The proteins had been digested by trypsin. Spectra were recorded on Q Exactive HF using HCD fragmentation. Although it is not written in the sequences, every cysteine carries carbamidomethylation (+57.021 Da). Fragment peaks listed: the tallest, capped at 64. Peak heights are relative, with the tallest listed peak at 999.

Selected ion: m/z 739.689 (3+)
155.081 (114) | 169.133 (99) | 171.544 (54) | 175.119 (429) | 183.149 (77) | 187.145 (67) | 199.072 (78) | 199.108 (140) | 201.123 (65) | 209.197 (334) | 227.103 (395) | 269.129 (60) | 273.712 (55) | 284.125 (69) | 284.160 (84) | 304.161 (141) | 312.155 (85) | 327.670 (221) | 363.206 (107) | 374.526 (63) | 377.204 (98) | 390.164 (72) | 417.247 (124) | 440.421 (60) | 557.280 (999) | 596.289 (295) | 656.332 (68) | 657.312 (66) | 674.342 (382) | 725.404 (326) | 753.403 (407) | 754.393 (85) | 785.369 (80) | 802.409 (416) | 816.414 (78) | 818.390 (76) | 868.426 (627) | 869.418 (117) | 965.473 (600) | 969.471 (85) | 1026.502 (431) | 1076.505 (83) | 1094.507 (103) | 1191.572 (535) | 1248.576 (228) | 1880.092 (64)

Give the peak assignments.
GP internal 155.081
y1 175.119
PE-CO internal 199.108
PE internal 227.103
GPE internal 284.125
y2 304.161
PVD internal 312.155
b7^2 327.670
b8^2 377.204
PEY internal 390.164
y3 417.247
b6 557.280
y9^2 596.289
y5-H2O 656.332
y5-NH3 657.312
y5 674.342
a8 725.404
b8 753.403
y6-NH3 785.369
y6 802.409
b9 868.426
y7 965.473
b10 969.471
b11 1026.502
y8-H2O 1076.505
y8 1094.507
y9 1191.572
y10 1248.576

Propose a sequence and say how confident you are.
{"RQASGGPVDTGPEYQQELER": "99%"}

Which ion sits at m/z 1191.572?
m/z 1191.572 represents y9, namely the last 9 residues (PEYQQELER), charge 1+.

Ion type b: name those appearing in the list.
b6, b7, b8, b9, b10 and b11.

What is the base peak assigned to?
Ion b6 is the peak at m/z 557.280: the first 6 residues (RQASGG), charge 1+.